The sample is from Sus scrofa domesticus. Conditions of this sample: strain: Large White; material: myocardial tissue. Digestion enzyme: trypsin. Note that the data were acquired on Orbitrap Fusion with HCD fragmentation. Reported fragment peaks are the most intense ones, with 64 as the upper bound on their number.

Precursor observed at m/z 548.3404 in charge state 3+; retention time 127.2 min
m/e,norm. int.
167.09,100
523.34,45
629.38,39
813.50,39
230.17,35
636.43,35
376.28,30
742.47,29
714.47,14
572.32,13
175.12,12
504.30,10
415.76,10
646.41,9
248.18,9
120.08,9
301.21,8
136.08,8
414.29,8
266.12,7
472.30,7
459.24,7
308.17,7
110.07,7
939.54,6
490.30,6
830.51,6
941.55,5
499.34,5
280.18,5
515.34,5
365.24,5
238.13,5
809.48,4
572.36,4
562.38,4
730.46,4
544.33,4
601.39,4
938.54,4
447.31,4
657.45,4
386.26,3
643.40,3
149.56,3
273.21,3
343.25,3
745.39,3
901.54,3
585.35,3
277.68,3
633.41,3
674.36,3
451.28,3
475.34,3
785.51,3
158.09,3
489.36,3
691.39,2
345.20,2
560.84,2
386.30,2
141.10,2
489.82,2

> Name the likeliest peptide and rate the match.
* (+229.16)-ALTGGIAH(+57.02)LFK(+229.16) [strong, 90%]

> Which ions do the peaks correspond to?
110.07 immonium H; 120.08 immonium F; 230.17 whole tag; 238.13 int AH(+57.02)-CO; 266.12 int AH(+57.02); 273.21 a1; 280.18 int H(+57.02)L-CO; 301.21 b1; 308.17 int H(+57.02)L; 376.28 y1; 386.30 a2; 414.29 b2; 415.76 y4++; 451.28 y5++; 504.30 b8++; 515.34 b3; 523.34 y2; 560.84 b9++; 572.36 b4; 601.39 a5; 629.38 b5; 636.43 y3; 714.47 a6; 742.47 b6; 785.51 a7; 813.50 b7; 830.51 y4; 901.54 y5

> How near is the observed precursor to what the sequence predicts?
The m/z calculates to 548.3397, so the error is +1.3 ppm.

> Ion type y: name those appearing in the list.
y1, y2, y3, y4 and y5.

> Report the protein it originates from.
Dihydrolipoyl dehydrogenase, mitochondrial (DLD, P09623), residues 133 to 143; the same sequence is also encoded elsewhere (other genes: 5).

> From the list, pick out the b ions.
b1, b2, b3, b4, b5, b6, b7, b8 and b9.